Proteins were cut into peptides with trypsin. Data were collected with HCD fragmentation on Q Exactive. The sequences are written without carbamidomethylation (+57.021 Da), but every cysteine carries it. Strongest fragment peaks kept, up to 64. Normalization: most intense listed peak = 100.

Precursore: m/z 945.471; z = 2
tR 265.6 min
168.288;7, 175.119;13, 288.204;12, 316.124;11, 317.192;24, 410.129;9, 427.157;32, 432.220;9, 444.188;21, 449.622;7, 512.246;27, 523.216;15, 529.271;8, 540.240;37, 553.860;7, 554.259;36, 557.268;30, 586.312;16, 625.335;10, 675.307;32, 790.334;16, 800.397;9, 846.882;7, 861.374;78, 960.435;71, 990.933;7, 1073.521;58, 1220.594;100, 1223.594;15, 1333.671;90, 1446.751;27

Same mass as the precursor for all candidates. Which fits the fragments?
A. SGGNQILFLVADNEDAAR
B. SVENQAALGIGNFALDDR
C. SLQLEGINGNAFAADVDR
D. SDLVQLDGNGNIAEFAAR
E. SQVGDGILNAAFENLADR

It's A: SGGNQILFLVADNEDAAR. Matched ions (b and y): 14 for A, 1 for B, 1 for C, 2 for D and 1 for E.

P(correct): 99%
Fragment assignments:
y1: 175.119
b4: 316.124
y3: 317.192
b5-17: 427.157
y4: 432.220
b5: 444.188
a6: 529.271
b6-17: 540.240
b6: 557.268
y6: 675.307
y7: 790.334
b8-17: 800.397
y8: 861.374
y9: 960.435
y10: 1073.521
y11: 1220.594
y12: 1333.671
y13: 1446.751